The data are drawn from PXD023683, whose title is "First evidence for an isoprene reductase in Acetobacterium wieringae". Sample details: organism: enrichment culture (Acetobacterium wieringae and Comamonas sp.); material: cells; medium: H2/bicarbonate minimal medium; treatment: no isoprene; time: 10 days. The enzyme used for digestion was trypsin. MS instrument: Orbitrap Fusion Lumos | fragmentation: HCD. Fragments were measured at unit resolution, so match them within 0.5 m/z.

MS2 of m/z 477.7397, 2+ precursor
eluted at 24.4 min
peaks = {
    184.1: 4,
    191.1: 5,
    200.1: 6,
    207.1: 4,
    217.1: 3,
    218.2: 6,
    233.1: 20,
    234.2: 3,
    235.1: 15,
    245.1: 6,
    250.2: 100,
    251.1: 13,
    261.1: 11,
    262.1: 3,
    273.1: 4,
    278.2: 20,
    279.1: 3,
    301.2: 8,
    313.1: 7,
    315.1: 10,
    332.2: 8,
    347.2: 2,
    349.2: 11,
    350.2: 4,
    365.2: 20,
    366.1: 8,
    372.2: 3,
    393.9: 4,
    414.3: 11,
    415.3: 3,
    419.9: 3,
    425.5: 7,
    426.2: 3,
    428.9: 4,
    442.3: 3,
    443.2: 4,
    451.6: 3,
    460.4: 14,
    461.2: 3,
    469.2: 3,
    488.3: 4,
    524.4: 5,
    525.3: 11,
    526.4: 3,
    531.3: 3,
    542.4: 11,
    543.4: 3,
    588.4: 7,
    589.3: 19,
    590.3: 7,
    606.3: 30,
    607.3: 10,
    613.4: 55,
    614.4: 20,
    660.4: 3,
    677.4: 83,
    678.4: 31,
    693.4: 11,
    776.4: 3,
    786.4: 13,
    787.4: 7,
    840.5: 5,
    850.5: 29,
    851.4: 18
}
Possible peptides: {"NYAQIM[Oxidation]AK": 0.98}
Calculated mass: 953.4641 Da | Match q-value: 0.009 | Neutral mass: 953.465 Da | Residues whose order the peaks leave open: Q4-I5, A7-K8
Peak assignments: 200.1: y2-H2O; 218.2: y2; 250.2: a2; 261.1: b2-NH3; 278.2: b2; 332.2: b3-NH3; 347.2: y3-H2O; 349.2: b3; 350.2: b3 13C; 365.2: y3; 588.4: y5-H2O; 589.3: y5-NH3; 606.3: y5; 607.3: y5 13C; 660.4: y6-NH3; 677.4: y6; 678.4: y6 13C; 840.5: y7